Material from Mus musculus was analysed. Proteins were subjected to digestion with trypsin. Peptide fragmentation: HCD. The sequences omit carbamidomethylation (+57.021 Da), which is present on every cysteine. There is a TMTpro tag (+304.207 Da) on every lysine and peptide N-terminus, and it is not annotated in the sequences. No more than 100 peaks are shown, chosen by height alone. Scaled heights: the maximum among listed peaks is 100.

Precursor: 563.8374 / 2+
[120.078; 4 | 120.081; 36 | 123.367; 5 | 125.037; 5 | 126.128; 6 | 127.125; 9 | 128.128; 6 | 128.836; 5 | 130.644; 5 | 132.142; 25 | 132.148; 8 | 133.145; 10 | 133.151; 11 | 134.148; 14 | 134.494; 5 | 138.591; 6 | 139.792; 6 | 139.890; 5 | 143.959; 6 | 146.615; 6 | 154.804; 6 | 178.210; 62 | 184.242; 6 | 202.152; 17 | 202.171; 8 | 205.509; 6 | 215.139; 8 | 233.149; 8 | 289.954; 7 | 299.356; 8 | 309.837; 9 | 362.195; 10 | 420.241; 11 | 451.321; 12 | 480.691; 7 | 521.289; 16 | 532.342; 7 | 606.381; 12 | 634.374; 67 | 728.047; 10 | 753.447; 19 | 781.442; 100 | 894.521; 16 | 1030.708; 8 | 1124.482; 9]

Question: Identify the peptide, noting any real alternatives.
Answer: DTLFLIT
Posterior probability: 90%

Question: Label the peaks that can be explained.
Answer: 120.081 -> F immonium, 126.128 -> tag reporter, 127.125 -> tag reporter, 128.128 -> tag reporter, 132.142 -> tag reporter, 132.148 -> tag reporter, 133.145 -> tag reporter, 133.151 -> tag reporter, 134.148 -> tag reporter, 215.139 -> y2-H2O, 233.149 -> y2, 420.241 -> b1, 521.289 -> b2, 606.381 -> y5, 634.374 -> b3, 753.447 -> a4, 781.442 -> b4, 894.521 -> b5

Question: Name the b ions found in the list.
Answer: b1, b2, b3, b4 and b5.

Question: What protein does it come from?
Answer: Calcium-activated chloride channel regulator 1 (Clca1, Q9D7Z6), residues 516 to 522.

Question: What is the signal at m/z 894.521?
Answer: That's b5 at m/z 894.521, in other words the first 5 residues (DTLFL), charge 1+.